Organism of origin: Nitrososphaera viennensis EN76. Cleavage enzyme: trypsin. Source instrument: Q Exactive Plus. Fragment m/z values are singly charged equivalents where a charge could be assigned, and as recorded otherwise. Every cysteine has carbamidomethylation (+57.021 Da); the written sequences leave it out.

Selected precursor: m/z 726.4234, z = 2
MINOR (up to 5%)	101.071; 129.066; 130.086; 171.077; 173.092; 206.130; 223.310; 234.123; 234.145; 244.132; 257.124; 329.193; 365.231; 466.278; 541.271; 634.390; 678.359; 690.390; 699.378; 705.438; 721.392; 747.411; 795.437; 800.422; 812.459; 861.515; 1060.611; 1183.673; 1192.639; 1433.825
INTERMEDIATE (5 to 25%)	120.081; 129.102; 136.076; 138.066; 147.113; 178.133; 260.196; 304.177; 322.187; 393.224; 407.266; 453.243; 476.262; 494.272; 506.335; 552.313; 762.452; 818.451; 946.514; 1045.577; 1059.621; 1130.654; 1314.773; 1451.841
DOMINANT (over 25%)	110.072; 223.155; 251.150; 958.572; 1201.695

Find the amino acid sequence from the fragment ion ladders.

Charge 2+ and m/z 726.4234 put the neutral mass of the precursor at 1450.832 Da.

For the y series, read from the C-terminus and start from water plus a proton (19.018):
y1 147.113: +128.095 = K
y2 260.196: +113.083 = L/I
y3 407.266: +147.070 = F
y4 506.335: +99.069 = V
y5 634.390: +128.055 = Q
y6 705.438: +71.048 = A
y7 762.452: +57.014 = G
y8 861.515: +99.063 = V
y9 958.572: +97.057 = P
y10 1059.621: +101.049 = T
y11 1130.654: +71.033 = A
y12 1201.695: +71.041 = A
y13 1314.773: +113.078 = L/I
The gap from the last y ion to the whole peptide (MH+) is 137.07, which corresponds to H

b ladder (N-terminus first), start = proton (1.007):
b2 251.150: +250.143 = perhaps H + L/I (order unknown)
b3 322.187: +71.037 = A
b4 393.224: +71.037 = A
b5 494.272: +101.048 = T
b7 690.390: +196.118 = perhaps P + V (order unknown)
b8 747.411: +57.021 = G
b9 818.451: +71.040 = A
b10 946.514: +128.063 = Q
b11 1045.577: +99.063 = V
b12 1192.639: +147.062 = F
Last b ion to MH+ minus water: 241.19 = perhaps K + L/I (order unknown)

Calculated mass 1450.830 Da; matched peptide HLAATPVGAQVFLK. Note that the steps do not separate L from I.

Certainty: high
Annotation: {"147.113": "y1", "260.196": "y2", "407.266": "y3", "506.335": "y4", "634.390": "y5", "705.438": "y6", "762.452": "y7", "861.515": "y8", "958.572": "y9", "1059.621": "y10", "1130.654": "y11", "1201.695": "y12", "1314.773": "y13", "251.150": "b2", "322.187": "b3", "393.224": "b4", "494.272": "b5", "690.390": "b7", "747.411": "b8", "818.451": "b9", "946.514": "b10", "1045.577": "b11", "1192.639": "b12", "129.102": "y1-H2O", "130.086": "y1-NH3", "1183.673": "y12-H2O", "304.177": "b3-H2O", "476.262": "b5-H2O", "223.155": "a2", "365.231": "a4", "466.278": "a5", "1451.841": "p", "129.066": "internal-GA", "173.092": "internal-AT", "257.124": "internal-GAQ", "453.243": "internal-PVGAQ", "552.313": "internal-PVGAQV", "101.071": "Q immonium", "110.072": "H immonium", "120.081": "F immonium"}